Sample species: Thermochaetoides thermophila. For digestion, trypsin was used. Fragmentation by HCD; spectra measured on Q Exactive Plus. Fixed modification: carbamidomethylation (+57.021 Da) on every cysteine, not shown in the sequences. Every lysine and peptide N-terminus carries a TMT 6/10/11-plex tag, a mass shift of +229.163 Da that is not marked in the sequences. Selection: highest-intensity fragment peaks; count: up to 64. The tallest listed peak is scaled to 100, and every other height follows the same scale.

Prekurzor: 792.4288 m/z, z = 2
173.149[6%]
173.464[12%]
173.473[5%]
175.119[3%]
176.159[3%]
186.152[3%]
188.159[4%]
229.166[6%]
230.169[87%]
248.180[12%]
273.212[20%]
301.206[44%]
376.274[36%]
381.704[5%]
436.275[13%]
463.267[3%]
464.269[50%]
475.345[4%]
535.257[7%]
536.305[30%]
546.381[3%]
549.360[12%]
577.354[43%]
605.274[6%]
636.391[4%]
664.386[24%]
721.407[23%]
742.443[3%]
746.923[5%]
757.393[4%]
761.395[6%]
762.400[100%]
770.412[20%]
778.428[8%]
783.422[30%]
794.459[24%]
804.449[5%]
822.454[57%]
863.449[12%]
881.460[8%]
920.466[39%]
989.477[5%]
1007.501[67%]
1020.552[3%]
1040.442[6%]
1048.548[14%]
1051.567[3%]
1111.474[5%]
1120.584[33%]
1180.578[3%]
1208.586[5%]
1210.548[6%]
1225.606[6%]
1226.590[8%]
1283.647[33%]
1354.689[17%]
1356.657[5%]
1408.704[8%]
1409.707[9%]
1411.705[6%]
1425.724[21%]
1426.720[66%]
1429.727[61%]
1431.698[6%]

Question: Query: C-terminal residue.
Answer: Lysine [K].

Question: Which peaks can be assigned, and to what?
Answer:
  376.274 y1 +K
  536.305 y2 +C
  762.400 y4 +PE
  863.449 y5 +T
  920.466 y6 +G
  1007.501 y7 +S
  1120.584 y8 +L
  1283.647 y9 +Y
  301.206 b1 +A
  464.269 b2 +Y
  577.354 b3 +L
  664.386 b4 +S
  721.407 b5 +G
  822.454 b6 +T
  1048.548 b8 +PE
  1208.586 b9 +C
  804.449 b6-H2O
  273.212 a1
  436.275 a2
  549.360 a3
  636.391 a4
  794.459 a6
  1020.552 a8
  1180.578 a9
  783.422 precursor-H2O 2+
  230.169 cleaved tag

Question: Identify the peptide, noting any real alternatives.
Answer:
- AYLSGTPECK: near certain, 99%